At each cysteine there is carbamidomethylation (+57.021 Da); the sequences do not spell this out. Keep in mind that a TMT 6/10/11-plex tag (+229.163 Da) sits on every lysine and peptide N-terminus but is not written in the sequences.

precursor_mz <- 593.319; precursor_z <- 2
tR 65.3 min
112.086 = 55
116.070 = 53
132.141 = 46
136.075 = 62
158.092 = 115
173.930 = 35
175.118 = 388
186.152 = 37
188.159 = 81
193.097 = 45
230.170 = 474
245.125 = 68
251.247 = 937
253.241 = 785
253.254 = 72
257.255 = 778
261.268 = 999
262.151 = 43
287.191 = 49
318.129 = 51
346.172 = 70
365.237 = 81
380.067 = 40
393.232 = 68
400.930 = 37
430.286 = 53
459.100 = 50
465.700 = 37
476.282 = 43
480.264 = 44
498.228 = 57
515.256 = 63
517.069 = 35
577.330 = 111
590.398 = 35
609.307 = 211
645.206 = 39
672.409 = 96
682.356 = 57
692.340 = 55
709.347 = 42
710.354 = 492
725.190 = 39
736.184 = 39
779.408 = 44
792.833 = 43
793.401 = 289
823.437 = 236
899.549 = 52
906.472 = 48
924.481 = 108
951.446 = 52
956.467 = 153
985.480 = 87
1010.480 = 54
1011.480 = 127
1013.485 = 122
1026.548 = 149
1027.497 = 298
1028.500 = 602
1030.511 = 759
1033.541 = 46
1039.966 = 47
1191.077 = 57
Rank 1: YSETLTSR
Confidence: firm, 99%
Modifications: only the fixed ones
Elemental formula: C48[13C]4H85N12[15N]O18
Matched intensity: 30%
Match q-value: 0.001
Source protein: Dynein regulatry complex protein 1 (MGAL_10B004609, A0A8B6DGU4)
Residues: 679-686
Annotated peaks: b(4) = 710.354, tag ion = 230.170, y(1) = 175.118, y(7) = 793.401, b(5) = 823.437, b(3) = 609.307, y(1)-NH3 = 158.092, y(5) = 577.330, b(6) = 924.481, a(1) = 365.237, y(3)-NH3 = 346.172, b(1) = 393.232, y(2)-NH3 = 245.125, immonium Y = 136.075, a(4) = 682.356, b(4)-H2O = 692.340, immonium R-NH3 = 112.086, int SET = 318.129, b(6)-H2O = 906.472, b(2) = 480.264, y(4) = 476.282, y(2) = 262.151

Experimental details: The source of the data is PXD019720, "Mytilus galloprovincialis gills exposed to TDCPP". Sample species: Mytilus galloprovincialis. Experimental condition: run type: fraction series; material: gills; mixed conditions: control, solvent control (acetone) and TDCPP 10 µg/L at 7 and 28 days; extract: high pH reversed-phase peptide fraction; fraction: fraction 2. The protein sample was treated with trypsin for digestion. Measured on LTQ Orbitrap Elite.